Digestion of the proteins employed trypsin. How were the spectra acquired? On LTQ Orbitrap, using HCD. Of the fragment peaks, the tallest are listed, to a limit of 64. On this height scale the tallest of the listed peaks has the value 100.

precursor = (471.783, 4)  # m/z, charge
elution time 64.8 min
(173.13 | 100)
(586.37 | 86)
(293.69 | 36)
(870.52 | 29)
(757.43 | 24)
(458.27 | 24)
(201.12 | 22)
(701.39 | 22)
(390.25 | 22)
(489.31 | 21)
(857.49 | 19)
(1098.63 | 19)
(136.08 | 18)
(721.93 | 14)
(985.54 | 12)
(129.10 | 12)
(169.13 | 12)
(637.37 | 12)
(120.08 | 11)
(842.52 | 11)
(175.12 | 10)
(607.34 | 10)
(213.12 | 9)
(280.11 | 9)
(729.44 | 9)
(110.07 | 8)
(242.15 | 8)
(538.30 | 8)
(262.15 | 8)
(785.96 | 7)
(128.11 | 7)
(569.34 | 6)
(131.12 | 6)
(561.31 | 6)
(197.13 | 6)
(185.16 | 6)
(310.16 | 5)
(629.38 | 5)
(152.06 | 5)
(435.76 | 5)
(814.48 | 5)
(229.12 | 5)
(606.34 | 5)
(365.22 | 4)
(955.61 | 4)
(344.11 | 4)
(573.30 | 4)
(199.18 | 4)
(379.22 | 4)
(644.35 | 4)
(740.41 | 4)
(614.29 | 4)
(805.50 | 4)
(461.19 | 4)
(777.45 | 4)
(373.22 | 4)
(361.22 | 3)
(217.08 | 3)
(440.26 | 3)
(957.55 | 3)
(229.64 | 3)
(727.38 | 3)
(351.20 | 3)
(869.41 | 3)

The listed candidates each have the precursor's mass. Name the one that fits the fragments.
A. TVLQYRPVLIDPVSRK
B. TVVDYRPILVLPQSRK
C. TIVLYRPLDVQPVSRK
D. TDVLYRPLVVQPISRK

(A)
Compare the matched b and y ions: 11 for A, 2 for B, 5 for C and 2 for D.

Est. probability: 0.99
Labelled peaks:
129.10	y_1-H2O
136.08	imm Y
169.13	int(PV-CO)
173.13	a_2
197.13	int(PV)
201.12	b_2
229.12	int(ID)
242.15	int(LQ)
293.69	y_5++
351.20	y_6++
373.22	y_3-NH3
390.25	y_3
440.26	int(PVSR)
489.31	y_4
561.31	int(LQYR)
569.34	y_5-NH3
586.37	y_5
701.39	y_6
721.93	y_12++
777.45	y_13-NH3++
785.96	y_13++
814.48	y_7
957.55	b_8